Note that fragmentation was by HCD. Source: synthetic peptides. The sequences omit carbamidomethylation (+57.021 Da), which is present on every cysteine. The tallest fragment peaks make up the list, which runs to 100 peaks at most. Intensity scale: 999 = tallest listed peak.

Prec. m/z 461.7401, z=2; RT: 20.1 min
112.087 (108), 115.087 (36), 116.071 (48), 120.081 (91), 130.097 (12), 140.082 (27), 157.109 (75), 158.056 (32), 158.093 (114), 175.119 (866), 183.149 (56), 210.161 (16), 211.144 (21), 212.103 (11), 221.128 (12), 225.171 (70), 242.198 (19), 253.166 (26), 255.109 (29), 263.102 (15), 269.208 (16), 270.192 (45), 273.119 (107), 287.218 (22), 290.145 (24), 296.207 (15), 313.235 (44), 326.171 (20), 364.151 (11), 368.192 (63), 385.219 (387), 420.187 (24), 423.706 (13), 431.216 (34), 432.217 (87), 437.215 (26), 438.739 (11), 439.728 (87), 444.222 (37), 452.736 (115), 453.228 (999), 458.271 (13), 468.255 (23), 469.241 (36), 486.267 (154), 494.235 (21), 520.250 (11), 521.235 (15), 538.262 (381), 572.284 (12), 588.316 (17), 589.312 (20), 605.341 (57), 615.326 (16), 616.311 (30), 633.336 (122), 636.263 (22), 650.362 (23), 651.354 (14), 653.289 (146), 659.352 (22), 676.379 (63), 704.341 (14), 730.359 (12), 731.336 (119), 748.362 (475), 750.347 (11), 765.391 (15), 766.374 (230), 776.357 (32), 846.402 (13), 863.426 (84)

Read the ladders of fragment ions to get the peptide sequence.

Precursor m/z = 461.7401, charge = 2+, neutral mass = 921.466 Da.

In the y series, reading runs from the C-terminus and begins at water plus a proton (19.018):
y1 175.119: +156.101 = R
y2 290.145: +115.026 = D
y3 437.215: +147.070 = F
y4 538.262: +101.047 = T
y5 653.289: +115.027 = D
y6 766.374: +113.085 = L/I
From the final y ion to the full peptide (MH+): 156.10 = R

b series read N-terminus first; origin at a proton (1.007):
b2 270.192: +269.185 = a gap that could be L/I + R
b3 385.219: +115.027 = D
b4 486.267: +101.048 = T
b5 633.336: +147.069 = F
b6 748.362: +115.026 = D
From the last b ion to the whole peptide (MH+, less water): 156.10 = R

matched_peptide = RLDTFDR; calculated_mass = 921.467 Da. These steps cannot tell L from I.

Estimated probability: 0.99
Peak labels: 112.087 (Imm-R-NH3); 120.081 (Imm-F); 157.109 (y1-H2O); 158.093 (y1-NH3); 175.119 (y1); 242.198 (a2); 253.166 (b2-NH3); 263.102 (internal FD); 270.192 (b2); 273.119 (y2-NH3); 290.145 (y2); 364.151 (internal DTF); 368.192 (b3-NH3); 385.219 (b3); 420.187 (y3-NH3); 437.215 (y3); 452.736 (precursor-H2O(2+)); 453.228 (precursor-NH3(2+)); 458.271 (a4); 468.255 (b4-H2O); 469.241 (b4-NH3); 486.267 (b4); 520.250 (y4-H2O); 521.235 (y4-NH3); 538.262 (y4); 605.341 (a5); 615.326 (b5-H2O); 616.311 (b5-NH3); 633.336 (b5); 636.263 (y5-NH3); 653.289 (y5); 730.359 (b6-H2O); 731.336 (b6-NH3); 748.362 (b6); 766.374 (y6)